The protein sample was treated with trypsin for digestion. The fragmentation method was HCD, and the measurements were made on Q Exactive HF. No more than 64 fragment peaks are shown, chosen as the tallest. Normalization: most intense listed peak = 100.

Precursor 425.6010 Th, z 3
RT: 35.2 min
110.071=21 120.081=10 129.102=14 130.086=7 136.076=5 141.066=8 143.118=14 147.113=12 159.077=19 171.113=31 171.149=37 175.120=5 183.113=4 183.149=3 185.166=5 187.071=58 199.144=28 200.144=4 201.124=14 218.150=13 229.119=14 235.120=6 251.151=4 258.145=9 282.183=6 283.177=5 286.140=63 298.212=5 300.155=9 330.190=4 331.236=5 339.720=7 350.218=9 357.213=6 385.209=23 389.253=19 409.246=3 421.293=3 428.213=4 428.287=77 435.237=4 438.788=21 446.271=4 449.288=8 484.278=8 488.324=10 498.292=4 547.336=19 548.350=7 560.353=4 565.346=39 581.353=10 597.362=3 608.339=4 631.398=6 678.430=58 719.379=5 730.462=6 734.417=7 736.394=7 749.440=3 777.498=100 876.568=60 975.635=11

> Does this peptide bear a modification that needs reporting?
No reportable modification.

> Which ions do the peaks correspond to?
147.113 is y1 +K; 218.150 is y2 +A; 331.236 is y3 +L; 428.287 is y4 +P; 565.346 is y5 +H; 283.177 is y5^2; 678.430 is y6 +I; 339.720 is y6^2; 777.498 is y7 +V; 389.253 is y7^2; 876.568 is y8 +V; 438.788 is y8^2; 975.635 is y9 +V; 488.324 is y9^2; 581.353 is y11^2 +GE; 171.113 is b2 +IG; 300.155 is b3 +E; 498.292 is b5 +VV; 597.362 is b6 +V; 129.102 is y1-18; 130.086 is y1-17; 201.124 is y2-17; 143.118 is a2; 159.077 is int GE-28; 171.149 is int VV-28; 187.071 is int GE; 199.144 is int VV; 229.119 is int EV; 235.120 is int HP; 251.151 is int IH; 282.183 is int PLA; 286.140 is int GEV; 298.212 is int VVV; 350.218 is int VIH; 385.209 is int GEVV; 449.288 is int VVIH; 110.071 is imm H

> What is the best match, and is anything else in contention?
IGEVVVIHPLAK
Confidence: 0.99